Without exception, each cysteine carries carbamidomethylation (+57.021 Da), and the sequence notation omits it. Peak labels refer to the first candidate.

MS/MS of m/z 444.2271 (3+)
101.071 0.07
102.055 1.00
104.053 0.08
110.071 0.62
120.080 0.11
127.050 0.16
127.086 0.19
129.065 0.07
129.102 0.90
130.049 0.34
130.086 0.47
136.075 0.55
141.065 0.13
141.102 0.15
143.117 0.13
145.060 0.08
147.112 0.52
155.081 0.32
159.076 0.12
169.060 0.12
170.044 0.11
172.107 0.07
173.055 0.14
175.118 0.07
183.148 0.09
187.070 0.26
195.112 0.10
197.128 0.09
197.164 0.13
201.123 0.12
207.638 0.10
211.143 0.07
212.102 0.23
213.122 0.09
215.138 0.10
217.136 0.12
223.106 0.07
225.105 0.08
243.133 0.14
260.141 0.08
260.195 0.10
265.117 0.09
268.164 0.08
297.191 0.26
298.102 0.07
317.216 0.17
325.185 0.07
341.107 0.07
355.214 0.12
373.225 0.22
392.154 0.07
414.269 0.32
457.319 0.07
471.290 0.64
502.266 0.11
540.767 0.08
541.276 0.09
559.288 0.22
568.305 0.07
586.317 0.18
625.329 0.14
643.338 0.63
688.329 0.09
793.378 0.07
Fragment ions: Imm-E = 102.055, Imm-M = 104.053, y1-H2O = 129.102, y1-NH3 = 130.086, y1 = 147.112, y4^2 = 207.638, internal GPG = 212.102, b2 = 260.141, y2 = 260.195, internal PGL = 268.164, y3 = 317.216, internal GPGL = 325.185, b3-H2O = 355.214, b3 = 373.225, y4 = 414.269, y5 = 471.290, b4 = 502.266, b5-H2O = 541.276, b5 = 559.288, y6-H2O = 568.305, y6 = 586.317, y7-H2O = 625.329, y7 = 643.338, b6 = 688.329
Assignment: KMLEGEGDGPGLK
Assignment confidence: 0.99
Molecular formula: C56H95N15O20S | Theoretical neutral mass: 1329.6599 Da | Explained intensity: 53% | Bonds covered: 11 of 12 | Species: Brugia malayi | Observed mass: 1329.659 Da | Order not shown by the fragments: K1-M2

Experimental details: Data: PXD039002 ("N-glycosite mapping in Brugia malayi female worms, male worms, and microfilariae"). The material is from Brugia malayi. Sample details: material: whole worms; time: adult male; treatment: PNGase F deglycosylation in 18O water; extract: total tryptic peptides (no enrichment). The protease here was trypsin. Spectrometer: Q Exactive.